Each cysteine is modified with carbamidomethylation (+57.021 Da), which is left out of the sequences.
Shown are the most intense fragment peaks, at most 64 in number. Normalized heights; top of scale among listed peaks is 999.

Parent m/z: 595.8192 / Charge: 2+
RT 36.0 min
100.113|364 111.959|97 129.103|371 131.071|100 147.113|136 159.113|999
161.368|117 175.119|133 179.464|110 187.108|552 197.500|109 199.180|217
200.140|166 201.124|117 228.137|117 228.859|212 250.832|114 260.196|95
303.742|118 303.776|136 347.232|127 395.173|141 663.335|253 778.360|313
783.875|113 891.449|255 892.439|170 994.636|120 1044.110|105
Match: SVIIDSNDSLK [0.99]
Chemical formula: C50H87N13O20
Bond coverage: 7 of 10
Neutral mass: 1189.624 Da
Residues whose order the peaks leave open: S1-V2, S6-D8
Explained peaks: y1-18 (129.103), y1 (147.113), a2 (159.113), b2 (187.108), int SL (201.124), y2 (260.196), y3 (347.232), y6 (663.335), y7 (778.360), y8 (891.449)

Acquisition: Organism(s): Drosophila melanogaster. The sample was digested using trypsin. The fragmentation method was HCD, and the measurements were made on Q Exactive.